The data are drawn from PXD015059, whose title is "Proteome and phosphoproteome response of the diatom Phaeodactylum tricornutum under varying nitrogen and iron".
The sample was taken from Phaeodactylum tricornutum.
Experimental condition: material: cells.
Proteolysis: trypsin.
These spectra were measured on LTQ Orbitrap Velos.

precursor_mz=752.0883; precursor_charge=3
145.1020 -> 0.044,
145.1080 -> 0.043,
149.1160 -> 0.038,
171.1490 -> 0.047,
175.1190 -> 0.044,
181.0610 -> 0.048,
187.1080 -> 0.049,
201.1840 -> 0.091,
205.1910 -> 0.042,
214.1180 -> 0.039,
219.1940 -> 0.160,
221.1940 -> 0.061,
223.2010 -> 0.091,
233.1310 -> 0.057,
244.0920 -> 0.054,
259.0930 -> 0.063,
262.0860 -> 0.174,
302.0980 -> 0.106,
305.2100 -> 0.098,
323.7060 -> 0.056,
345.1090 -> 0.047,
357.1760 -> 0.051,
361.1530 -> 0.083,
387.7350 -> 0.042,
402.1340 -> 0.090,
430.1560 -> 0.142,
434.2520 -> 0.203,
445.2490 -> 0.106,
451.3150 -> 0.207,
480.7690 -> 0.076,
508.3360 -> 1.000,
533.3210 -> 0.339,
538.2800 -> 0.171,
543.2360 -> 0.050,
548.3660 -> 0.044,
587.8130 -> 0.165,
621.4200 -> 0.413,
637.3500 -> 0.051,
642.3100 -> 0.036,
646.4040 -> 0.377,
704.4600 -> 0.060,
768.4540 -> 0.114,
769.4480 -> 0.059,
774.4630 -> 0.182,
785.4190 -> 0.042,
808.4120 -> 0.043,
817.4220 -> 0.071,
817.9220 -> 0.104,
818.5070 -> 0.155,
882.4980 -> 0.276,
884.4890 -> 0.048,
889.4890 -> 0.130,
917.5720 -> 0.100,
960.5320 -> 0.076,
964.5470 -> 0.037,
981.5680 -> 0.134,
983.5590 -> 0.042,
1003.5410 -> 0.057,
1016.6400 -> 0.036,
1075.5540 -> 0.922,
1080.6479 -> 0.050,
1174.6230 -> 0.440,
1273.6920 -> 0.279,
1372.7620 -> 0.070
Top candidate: (itraq8)-EVIQDADVVVNM(ox)IGK(itraq8), probability 99%
Modifications: an iTRAQ 8-plex tag on the N-terminus, oxidation on M12 and an iTRAQ 8-plex tag on K15
Calculated monoisotopic mass: 2253.2500 Da
Precursor mass error: -3.1 ppm
Bonds covered: 14 of 14
Taxon: Phaeodactylum tricornutum
Precursor neutral mass: 2253.243 Da
Annotation: {"214.1180": "int VN", "244.0920": "int QD", "262.0860": "int NM(ox)", "302.0980": "int DAD", "305.2100": "whole tag", "357.1760": "int IQD", "361.1530": "int VNM(ox)", "430.1560": "int QDAD", "434.2520": "b1", "451.3150": "y1", "508.3360": "y2", "533.3210": "b2", "621.4200": "y3", "646.4040": "b3", "704.4600": "y4-CH4SO", "768.4540": "y4", "774.4630": "b4", "882.4980": "y5", "889.4890": "b5", "917.5720": "y6-CH4SO", "960.5320": "b6", "964.5470": "y6-NH3", "981.5680": "y6", "1016.6400": "y7-CH4SO", "1075.5540": "b7", "1080.6479": "y7", "1174.6230": "b8", "1273.6920": "b9", "1372.7620": "b10"}